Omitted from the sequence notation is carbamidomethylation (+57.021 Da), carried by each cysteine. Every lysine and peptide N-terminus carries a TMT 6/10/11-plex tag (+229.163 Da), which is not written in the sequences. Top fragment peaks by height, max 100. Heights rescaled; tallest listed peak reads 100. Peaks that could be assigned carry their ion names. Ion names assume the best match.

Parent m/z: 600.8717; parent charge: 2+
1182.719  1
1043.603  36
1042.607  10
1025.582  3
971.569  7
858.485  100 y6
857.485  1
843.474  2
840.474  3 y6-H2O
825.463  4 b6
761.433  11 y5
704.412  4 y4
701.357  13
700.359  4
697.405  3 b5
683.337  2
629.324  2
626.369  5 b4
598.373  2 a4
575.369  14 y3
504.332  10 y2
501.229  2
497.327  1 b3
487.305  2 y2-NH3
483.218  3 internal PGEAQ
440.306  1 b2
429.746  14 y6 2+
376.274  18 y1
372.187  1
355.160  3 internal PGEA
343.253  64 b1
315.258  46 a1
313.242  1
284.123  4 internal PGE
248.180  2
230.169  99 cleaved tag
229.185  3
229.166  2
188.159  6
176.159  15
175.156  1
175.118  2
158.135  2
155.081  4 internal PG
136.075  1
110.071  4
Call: LPGEAQK (0.90); else IPGEAQK (0.05)
Modified residues: only the fixed ones; Chemical formula: C48[13C]8H95N11[15N]2O15; Theoretical neutral mass: 1199.7280 Da; Explained intensity: 77%; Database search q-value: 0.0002; Observed mass: 1199.729 Da; Order taken from the database: none

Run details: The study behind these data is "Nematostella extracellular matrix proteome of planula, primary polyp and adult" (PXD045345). Material from Nematostella vectensis was analysed. For digestion, trypsin was used. The data come from Q Exactive.